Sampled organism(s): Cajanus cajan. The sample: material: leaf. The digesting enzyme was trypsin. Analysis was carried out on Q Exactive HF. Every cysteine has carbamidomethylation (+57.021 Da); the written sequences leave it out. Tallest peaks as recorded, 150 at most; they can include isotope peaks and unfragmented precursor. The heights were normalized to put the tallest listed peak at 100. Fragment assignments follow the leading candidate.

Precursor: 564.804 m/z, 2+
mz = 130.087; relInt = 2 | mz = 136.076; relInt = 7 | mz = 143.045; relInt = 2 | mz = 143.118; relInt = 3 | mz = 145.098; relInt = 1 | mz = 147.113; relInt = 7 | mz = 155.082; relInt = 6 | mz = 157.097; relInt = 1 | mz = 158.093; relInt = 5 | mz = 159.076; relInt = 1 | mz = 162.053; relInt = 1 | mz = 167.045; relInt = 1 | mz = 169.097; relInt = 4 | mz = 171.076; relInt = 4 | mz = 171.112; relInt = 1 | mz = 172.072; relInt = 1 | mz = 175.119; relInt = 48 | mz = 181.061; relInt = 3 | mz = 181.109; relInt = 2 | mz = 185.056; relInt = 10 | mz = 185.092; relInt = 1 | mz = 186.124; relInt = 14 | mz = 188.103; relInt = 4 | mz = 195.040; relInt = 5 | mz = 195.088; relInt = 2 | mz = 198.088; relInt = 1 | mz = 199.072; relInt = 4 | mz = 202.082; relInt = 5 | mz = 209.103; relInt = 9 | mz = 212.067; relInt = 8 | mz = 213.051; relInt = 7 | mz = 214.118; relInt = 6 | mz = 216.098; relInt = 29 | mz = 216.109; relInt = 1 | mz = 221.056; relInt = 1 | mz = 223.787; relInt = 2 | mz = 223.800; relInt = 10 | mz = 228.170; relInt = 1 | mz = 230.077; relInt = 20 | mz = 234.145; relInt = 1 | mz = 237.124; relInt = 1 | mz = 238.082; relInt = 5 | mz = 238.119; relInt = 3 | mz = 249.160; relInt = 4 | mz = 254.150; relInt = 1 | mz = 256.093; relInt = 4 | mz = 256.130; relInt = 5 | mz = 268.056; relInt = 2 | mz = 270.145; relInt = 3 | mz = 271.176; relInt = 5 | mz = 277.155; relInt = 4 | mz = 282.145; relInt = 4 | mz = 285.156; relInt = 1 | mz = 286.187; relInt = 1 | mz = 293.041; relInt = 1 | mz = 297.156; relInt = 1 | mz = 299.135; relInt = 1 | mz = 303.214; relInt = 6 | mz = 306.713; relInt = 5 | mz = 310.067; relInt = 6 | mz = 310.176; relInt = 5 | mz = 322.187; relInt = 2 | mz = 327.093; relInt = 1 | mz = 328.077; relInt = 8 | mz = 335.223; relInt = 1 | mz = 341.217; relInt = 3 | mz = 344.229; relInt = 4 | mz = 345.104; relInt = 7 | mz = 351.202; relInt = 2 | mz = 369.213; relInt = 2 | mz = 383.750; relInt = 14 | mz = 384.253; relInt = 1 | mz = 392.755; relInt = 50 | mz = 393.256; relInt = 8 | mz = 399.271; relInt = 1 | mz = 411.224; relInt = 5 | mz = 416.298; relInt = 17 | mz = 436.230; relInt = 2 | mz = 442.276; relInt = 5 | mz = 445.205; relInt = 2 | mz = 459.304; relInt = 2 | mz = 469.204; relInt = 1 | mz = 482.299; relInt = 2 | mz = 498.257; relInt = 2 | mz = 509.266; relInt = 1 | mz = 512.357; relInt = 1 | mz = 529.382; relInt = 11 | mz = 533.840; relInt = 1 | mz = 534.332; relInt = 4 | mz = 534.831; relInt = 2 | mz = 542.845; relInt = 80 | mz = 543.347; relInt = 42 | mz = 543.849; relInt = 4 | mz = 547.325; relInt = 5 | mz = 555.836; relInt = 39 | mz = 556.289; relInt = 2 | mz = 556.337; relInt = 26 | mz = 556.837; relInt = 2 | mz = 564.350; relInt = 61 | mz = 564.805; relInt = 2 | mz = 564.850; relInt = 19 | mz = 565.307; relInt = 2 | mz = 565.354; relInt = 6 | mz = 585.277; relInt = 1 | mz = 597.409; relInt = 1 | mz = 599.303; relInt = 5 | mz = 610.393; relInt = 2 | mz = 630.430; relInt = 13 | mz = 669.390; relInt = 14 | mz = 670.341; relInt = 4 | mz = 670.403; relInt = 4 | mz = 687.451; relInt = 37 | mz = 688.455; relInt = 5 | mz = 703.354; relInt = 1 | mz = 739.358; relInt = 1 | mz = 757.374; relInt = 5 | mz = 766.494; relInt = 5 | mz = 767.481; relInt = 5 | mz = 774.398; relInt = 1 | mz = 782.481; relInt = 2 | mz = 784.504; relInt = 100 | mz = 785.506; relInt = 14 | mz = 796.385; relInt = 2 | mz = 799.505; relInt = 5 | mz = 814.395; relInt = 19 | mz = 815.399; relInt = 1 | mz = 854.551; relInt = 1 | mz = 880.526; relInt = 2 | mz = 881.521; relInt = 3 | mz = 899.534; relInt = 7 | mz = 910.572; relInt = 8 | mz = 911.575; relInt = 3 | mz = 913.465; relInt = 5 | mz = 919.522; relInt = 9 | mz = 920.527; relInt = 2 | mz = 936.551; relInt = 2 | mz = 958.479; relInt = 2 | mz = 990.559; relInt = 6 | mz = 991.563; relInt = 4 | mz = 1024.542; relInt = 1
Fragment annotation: 155.082: internal-PG; 158.093: y1-NH3+; 159.076: internal-GT; 175.119: y1+; 202.082: a2+; 212.067: b2-H2O+; 213.051: b2-NH3+; 230.077: b2+; 238.119: internal-PGT-H2O; 256.130: internal-PGT; 286.187: y2-NH3+; 303.214: y2+; 306.713: y5-H2O++; 327.093: b3-H2O+; 328.077: b3-NH3+; 335.223: y6-H2O++; 344.229: y6++; 345.104: b3+; 369.213: internal-PGTI; 383.750: y7-H2O++; 384.253: y7-H2O++ 13C; 392.755: y7++; 393.256: y7++ 13C; 399.271: y3-NH3+; 416.298: y3+; 482.299: internal-PGTII; 512.357: y4-NH3+; 529.382: y4+; 556.289: p-NH3++; 564.805: p++; 565.307: p++ 13C; 610.393: internal-PGTIIK; 630.430: y5+; 687.451: y6+; 688.455: y6+ 13C; 766.494: y7-H2O+; 767.481: y7-NH3+; 784.504: y7+; 785.506: y7+ 13C; 881.521: y8-H2O+; 899.534: y8+
Sequence: DNDPGTIIKR (confidence 0.99)
Matched intensity: 42%
Bond coverage: 8 of 9
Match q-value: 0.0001
From protein: Rhodanese domain-containing protein (KK1_009809, A0A151TU33)
Position in protein: 93-102
Neutral mass: 1127.593 Da
Stretches of unproven order: D1-N2